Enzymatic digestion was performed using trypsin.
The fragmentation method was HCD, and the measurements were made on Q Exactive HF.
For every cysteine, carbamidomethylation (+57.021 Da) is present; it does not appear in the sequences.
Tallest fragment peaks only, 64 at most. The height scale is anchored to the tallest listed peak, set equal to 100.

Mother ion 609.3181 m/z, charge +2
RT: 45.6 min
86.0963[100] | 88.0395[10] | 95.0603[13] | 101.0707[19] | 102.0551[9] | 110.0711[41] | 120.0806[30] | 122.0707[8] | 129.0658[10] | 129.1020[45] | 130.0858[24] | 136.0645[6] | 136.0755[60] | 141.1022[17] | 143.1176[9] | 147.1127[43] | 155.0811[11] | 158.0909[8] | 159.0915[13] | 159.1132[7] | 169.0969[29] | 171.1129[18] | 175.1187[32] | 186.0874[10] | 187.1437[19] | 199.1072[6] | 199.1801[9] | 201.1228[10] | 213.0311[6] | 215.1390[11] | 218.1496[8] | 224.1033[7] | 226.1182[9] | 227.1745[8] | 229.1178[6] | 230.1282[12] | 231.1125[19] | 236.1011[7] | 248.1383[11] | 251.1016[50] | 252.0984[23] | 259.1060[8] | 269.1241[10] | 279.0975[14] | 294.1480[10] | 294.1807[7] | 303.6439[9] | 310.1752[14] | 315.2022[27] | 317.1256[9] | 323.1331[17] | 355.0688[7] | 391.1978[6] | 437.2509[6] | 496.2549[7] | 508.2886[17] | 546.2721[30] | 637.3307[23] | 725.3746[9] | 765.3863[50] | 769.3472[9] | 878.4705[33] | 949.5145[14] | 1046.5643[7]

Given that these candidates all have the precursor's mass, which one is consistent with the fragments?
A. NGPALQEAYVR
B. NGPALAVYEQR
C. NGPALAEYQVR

Chosen: A (NGPALQEAYVR). Matching b and y ions: 9 for A, 6 for B and 6 for C.

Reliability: 99%
Fragment assignments: 86.0963 is imm(L/I), 136.0755 is imm(Y), 765.3863 is y6, 878.4705 is y7, 175.1187 is y1, 252.0984 is b3-17, 637.3307 is y5, 101.0707 is imm(Q), 508.2886 is y4, 323.1331 is b4-17, 949.5145 is y8, 269.1241 is b3, 226.1182 is int. GPA, 102.0551 is imm(E), 158.0909 is y1-17, 1046.5643 is y9, 437.2509 is y3